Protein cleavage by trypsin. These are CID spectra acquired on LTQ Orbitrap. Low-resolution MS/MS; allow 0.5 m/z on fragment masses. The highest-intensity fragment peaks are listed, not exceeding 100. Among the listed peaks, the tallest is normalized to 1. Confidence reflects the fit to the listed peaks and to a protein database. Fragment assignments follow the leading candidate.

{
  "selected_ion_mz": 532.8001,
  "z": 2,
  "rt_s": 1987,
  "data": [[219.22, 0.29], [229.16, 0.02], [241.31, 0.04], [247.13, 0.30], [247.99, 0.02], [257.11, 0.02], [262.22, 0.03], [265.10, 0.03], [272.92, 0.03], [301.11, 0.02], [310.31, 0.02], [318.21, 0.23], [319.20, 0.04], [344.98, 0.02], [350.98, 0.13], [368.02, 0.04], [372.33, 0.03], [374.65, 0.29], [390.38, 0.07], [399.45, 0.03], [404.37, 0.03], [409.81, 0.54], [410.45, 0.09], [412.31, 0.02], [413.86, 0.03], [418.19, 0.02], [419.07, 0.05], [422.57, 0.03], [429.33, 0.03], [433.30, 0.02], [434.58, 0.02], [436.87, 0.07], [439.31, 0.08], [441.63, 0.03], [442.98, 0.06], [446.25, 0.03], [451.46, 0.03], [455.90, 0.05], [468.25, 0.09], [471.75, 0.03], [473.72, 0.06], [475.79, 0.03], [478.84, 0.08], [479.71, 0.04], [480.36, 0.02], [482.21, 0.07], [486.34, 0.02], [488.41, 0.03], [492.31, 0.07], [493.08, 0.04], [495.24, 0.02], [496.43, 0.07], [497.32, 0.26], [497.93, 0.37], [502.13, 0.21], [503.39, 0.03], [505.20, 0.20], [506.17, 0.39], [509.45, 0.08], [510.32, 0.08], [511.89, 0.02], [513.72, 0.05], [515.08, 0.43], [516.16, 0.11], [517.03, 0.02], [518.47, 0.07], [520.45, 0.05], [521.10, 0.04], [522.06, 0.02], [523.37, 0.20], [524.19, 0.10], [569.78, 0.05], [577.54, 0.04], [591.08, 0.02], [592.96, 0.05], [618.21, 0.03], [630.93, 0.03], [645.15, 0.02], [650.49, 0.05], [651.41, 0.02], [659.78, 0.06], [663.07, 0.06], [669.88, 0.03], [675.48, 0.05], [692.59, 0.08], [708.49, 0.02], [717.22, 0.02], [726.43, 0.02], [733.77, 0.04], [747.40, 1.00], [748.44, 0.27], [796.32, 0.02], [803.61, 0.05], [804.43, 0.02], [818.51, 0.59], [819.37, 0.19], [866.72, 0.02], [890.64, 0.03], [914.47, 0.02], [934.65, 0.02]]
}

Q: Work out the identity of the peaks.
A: y2 (262.22) | y4 (503.39) | y6 (747.40) | y6 2+ (374.65) | y7 (818.51) | y7 2+ (409.81) | b2 (247.13) | b3 (318.21) | b6 (675.48) | a2 (219.22) | y6 13C (748.44) | y7 13C (819.37)

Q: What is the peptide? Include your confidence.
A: {"FVAPFLQSR": 0.99}

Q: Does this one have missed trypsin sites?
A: No site was missed.

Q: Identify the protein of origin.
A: Probable eukaryotic initiation factor 4A (Tb11.12.0011, Q384F2), residues 59 to 67.

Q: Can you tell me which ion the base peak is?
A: m/z 747.40 is y6: the last 6 residues (PFLQSR), charge 1+.